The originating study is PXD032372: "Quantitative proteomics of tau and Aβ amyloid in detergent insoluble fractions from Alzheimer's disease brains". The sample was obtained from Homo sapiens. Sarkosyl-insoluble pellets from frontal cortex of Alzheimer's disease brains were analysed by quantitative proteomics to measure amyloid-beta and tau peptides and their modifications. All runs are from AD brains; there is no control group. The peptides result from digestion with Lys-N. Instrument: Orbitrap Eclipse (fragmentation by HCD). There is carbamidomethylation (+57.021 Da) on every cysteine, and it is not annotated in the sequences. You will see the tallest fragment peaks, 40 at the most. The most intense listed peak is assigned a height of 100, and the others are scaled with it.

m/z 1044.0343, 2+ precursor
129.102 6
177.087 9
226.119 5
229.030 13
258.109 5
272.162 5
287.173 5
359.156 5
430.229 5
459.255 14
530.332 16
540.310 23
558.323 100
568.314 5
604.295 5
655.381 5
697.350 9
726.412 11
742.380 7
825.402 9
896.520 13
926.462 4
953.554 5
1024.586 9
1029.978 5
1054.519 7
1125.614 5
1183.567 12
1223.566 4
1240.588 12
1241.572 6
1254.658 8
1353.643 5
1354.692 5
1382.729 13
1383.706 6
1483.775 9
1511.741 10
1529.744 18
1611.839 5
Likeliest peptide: KSATAVPAGLGATEQTQEGLTG (confidence 0.99)
Mods: none
Calculated mass: 2086.0542 Da
Precursor mass error: -0.1 ppm
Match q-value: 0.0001
From protein: Protein bassoon (BSN, Q9UPA5)
Location: 327-348
Species: Homo sapiens
Stretches of unproven order: K1-A3, T4-A5, G9-L10, E18-L20, T21-G22
Interpreted peaks: 558.323 b6, 540.310 b6-18, 1529.744 y16, 530.332 a6, 459.255 b5, 1382.729 b15, 896.520 b10, 726.412 b8, 1511.741 y16-18, 1483.775 b16, 177.087 y2, 1024.586 b12, 1254.658 b14, 742.380 b16^2+, 604.295 y6, 953.554 b11, 1611.839 b17, 272.162 y3-18, 287.173 b3, 1125.614 b13, 258.109 int(EQ), 655.381 b7, 226.119 int(PAG), 359.156 int(TEQ)